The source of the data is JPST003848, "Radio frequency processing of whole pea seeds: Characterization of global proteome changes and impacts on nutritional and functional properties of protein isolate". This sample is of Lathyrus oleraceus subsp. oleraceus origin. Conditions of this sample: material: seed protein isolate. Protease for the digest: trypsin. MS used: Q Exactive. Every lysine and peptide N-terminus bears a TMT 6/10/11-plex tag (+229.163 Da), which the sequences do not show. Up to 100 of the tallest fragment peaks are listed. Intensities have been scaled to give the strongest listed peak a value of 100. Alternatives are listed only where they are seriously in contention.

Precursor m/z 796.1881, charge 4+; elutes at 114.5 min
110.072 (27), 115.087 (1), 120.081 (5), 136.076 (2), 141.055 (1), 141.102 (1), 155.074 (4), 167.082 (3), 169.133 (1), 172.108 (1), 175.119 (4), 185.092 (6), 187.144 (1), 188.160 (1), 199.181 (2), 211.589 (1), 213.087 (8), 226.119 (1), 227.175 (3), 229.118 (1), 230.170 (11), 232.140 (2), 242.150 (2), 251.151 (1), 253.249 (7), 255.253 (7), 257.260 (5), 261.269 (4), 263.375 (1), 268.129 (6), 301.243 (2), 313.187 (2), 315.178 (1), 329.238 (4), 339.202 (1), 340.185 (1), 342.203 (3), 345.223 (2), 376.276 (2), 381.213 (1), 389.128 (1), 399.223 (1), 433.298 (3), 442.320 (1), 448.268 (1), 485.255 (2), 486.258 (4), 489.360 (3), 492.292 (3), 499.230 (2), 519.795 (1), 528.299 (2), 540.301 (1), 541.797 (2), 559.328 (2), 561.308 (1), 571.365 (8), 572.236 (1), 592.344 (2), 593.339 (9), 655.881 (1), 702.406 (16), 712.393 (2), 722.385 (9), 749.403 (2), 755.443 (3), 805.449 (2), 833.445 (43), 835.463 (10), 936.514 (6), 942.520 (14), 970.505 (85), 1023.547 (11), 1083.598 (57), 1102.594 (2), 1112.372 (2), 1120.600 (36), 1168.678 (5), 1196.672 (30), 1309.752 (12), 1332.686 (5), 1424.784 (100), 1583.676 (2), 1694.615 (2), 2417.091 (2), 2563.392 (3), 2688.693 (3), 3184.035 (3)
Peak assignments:
110.072,Imm-H
120.081,Imm-F
167.082,PS-18 internal
175.119,y1
185.092,PS internal
199.181,LL-28 internal
213.087,PD internal
227.175,LL internal
229.118,LD internal
230.170,cleaved tag
232.140,y2
242.150,LQ internal
251.151,HL internal
301.243,a1
313.187,LQA internal
329.238,b1
342.203,LLD internal
345.223,y3
399.223,PSTL internal
442.320,b2
492.292,y4
571.365,b3
593.339,y5
702.406,b4
722.385,y6
805.449,a5
833.445,b5
835.463,y7
936.514,y8
970.505,b6
1023.547,y9
1083.598,b7
1102.594,y10-18
1120.600,y10
1168.678,a8
1196.672,b8
1309.752,b9
1332.686,y12
1424.784,b10
Best hit: VLEMMHLLLDILQAPDPSTLETFLGR, leaning, 65%; or VLEMMHLLLDLLQAPDPSTLETFLGR, doubtful, 35%
The I/L forms fit the peaks equally well.